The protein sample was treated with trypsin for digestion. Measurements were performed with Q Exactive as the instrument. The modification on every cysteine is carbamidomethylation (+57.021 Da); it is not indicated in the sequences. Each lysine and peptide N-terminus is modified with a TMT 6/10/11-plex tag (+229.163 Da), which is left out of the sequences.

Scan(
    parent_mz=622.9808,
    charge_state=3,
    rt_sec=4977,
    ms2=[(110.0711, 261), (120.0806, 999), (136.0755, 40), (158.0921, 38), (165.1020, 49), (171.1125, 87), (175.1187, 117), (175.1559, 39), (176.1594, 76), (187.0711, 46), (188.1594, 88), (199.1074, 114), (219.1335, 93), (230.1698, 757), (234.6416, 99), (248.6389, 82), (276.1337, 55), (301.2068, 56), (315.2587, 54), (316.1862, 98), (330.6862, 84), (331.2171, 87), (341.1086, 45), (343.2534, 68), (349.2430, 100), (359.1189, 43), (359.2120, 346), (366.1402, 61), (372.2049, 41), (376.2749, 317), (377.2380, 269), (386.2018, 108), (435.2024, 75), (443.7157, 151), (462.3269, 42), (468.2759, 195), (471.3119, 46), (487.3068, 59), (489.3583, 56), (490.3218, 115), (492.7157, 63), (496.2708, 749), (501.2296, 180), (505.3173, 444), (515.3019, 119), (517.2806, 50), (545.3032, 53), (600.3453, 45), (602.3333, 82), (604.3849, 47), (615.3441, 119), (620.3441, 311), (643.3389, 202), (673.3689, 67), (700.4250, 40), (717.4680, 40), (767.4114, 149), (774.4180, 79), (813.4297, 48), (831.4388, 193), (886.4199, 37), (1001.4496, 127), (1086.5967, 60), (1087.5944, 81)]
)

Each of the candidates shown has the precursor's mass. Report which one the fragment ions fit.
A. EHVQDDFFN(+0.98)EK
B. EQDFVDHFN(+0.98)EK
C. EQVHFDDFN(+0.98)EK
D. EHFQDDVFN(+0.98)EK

Choice D, EHFQDDVFN(+0.98)EK.

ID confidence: confident
Peak identities: 120.0806 = imm. F, 230.1698 = cleaved tag, 496.2708 = b2, 505.3173 = y2, 359.2120 = b1, 376.2749 = y1, 620.3441 = y3, 110.0711 = imm. H, 643.3389 = b3, 468.2759 = a2, 501.2296 = b6^2+, 443.7157 = b5^2+, 767.4114 = y4, 1001.4496 = b6, 615.3441 = a3, 386.2018 = b4^2+, 331.2171 = a1, 248.6389 = b2^2+, 602.3333 = y3-H2O, 435.2024 = b5-NH3^2+, 492.7157 = b6-NH3^2+, 487.3068 = y2-H2O, 276.1337 = internal FQ, 359.1189 = internal QDD, 886.4199 = b5